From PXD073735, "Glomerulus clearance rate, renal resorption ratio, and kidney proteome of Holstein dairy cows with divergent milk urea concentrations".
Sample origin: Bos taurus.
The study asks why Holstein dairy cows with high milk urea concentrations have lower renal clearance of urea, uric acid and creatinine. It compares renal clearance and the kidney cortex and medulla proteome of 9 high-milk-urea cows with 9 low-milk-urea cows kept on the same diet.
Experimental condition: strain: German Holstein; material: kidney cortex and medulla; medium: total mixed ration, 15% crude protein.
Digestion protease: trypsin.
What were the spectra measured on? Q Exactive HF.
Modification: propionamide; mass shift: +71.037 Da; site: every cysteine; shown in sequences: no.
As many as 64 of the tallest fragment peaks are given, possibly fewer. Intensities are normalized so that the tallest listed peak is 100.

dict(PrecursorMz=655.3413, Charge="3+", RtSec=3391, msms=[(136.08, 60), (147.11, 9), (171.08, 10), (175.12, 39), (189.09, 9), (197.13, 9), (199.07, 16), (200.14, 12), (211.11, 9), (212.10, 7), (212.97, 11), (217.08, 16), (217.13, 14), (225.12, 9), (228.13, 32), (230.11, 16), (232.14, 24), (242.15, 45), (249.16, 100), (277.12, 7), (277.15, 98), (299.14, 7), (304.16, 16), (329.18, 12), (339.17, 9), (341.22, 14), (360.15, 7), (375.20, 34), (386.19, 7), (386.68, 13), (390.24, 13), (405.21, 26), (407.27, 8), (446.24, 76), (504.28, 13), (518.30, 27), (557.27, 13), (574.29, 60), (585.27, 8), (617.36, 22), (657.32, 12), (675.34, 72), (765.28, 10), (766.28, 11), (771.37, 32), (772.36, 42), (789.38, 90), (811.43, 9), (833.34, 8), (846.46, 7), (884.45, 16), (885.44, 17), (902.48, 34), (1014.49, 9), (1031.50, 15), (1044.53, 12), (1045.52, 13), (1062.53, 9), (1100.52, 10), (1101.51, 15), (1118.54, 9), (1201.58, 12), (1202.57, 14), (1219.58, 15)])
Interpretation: IYLQVQTSELNTQAAER (high)
PTMs: none | Formula: C84H138N24O30 | Theoretical neutral mass: 1963.0011 Da | Precursor error: +0.5 ppm | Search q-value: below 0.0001 | From protein: Solute carrier family 22 member 1 (SLC22A1, A7MBE0) | Species: Bos taurus | Measured neutral mass: 1963.002 Da
Assigned peaks:
249.16,a2
277.15,b2
789.38,y7
446.24,y4
675.34,y6
574.29,y5
136.08,imm. Y
242.15,internal-LQ
772.36,y7-17
175.12,y1
375.20,y3
771.37,y7-18
228.13,internal-QV
518.30,b4
405.21,internal-YLQ
617.36,b5
885.44,y8-17
217.08,internal-SE
230.11,internal-QT
199.07,internal-SE-18
884.45,y8-18
304.16,y2
1219.58,y11
1031.50,y9
1101.51,y10-17
1202.57,y11-17
341.22,internal-LQV
390.24,b3
386.68,y7-17^2
504.28,internal-YLQV
557.27,y5-17
1045.52,b9-17
1044.53,b9-18
200.14,internal-QV-28
1201.58,y11-18
657.32,y6-18
329.18,internal-VQT
1100.52,y10-18
171.08,internal-TS-18
1062.53,b9
1118.54,y10
189.09,internal-TS
1014.49,y9-17
212.10,internal-QT-18
846.46,b7
386.19,y7-18^2